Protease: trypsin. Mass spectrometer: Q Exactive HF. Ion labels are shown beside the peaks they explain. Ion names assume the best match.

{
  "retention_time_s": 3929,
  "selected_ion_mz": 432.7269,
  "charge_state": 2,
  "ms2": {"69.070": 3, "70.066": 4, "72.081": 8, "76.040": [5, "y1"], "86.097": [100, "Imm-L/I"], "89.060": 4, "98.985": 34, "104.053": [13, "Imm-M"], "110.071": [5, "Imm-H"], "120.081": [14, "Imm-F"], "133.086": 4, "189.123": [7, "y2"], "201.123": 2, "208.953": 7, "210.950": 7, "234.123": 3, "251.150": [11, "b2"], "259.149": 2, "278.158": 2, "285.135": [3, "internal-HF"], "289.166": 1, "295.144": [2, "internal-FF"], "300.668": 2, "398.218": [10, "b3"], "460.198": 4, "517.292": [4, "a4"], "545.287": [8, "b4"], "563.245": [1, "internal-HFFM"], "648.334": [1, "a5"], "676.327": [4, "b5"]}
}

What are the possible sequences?
  LHFFMIG | 95%

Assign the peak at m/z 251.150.
m/z 251.150 represents b2, namely the first 2 residues (LH), charge 1+.

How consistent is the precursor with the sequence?
The calculated m/z equals 432.7255; accordingly, the error equals +3.3 ppm.